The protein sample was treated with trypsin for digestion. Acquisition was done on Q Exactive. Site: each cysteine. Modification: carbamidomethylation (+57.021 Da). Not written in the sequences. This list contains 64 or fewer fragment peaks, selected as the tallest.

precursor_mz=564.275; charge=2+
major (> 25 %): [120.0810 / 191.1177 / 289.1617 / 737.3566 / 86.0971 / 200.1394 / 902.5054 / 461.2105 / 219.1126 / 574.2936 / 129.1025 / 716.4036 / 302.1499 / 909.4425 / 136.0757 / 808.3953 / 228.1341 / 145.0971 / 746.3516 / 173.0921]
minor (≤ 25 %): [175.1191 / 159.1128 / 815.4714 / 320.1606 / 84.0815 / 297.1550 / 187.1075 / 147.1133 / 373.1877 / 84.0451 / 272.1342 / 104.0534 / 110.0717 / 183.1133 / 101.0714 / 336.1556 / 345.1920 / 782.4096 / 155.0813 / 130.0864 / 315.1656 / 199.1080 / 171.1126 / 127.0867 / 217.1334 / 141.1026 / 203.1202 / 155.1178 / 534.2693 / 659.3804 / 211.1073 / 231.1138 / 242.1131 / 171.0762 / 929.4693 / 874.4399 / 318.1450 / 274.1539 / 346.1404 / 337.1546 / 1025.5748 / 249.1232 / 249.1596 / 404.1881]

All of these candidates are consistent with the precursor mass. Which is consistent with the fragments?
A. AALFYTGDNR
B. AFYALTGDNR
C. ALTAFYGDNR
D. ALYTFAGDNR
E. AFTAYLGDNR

E: AFTAYLGDNR.

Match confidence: very high
Ion assignments: 86.0971 is imm L/I, 120.0810 is imm F, 136.0757 is imm Y, 145.0971 is TA-CO internal, 155.0813 is TA-H2O internal, 171.1126 is LG internal, 173.0921 is TA internal, 175.1191 is y1, 191.1177 is a2, 219.1126 is b2, 231.1138 is FT-H2O internal, 249.1232 is FT internal, 272.1342 is y2-NH3, 289.1617 is y2, 302.1499 is b3-H2O, 318.1450 is TAY-H2O internal, 320.1606 is b3, 336.1556 is TAY internal, 373.1877 is b4-H2O, 404.1881 is y3, 461.2105 is y4, 574.2936 is y5, 737.3566 is y6, 808.3953 is y7, 909.4425 is y8